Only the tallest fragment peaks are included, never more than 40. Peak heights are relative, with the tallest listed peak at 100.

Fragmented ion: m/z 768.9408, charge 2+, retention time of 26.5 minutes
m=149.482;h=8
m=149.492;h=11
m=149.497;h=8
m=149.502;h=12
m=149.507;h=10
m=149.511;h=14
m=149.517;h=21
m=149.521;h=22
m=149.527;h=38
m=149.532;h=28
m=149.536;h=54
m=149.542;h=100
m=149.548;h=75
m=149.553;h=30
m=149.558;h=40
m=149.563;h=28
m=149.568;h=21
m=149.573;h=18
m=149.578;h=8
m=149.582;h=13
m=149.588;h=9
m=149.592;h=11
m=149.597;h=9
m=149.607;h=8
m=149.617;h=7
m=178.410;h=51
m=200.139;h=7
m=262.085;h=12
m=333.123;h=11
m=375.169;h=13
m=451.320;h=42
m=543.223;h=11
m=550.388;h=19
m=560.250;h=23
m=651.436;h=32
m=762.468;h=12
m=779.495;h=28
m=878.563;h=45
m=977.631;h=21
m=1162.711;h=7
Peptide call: NLM[Oxidation]NAVVQTVK[TMTpro]
Match confidence: 99%
Runners-up: none
Modifications: oxidation on M3 and a TMTpro tag on K11
Formula: C60[13C]7H118N16[15N]2O20S
Calculated monoisotopic mass: 1535.8666 Da
Mass error: +0.3 ppm
Intensity explained: 29%
Bond coverage: 7 of 10
Observed mass: 1535.867 Da
Order not shown by the fragments: N1-M3, N4-A5
Ion assignments: 200.139: a2, 333.123: internal-M[Oxidation]NA, 375.169: b3, 451.320: y1, 543.223: b5-NH3, 550.388: y2, 560.250: b5, 651.436: y3, 762.468: y4-NH3, 779.495: y4, 878.563: y5, 977.631: y6, 1162.711: y8

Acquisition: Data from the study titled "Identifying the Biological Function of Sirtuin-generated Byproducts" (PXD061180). The specimen is from Homo sapiens. Digestion protease: trypsin. The fragmentation method was HCD, and the measurements were made on Orbitrap Fusion Lumos.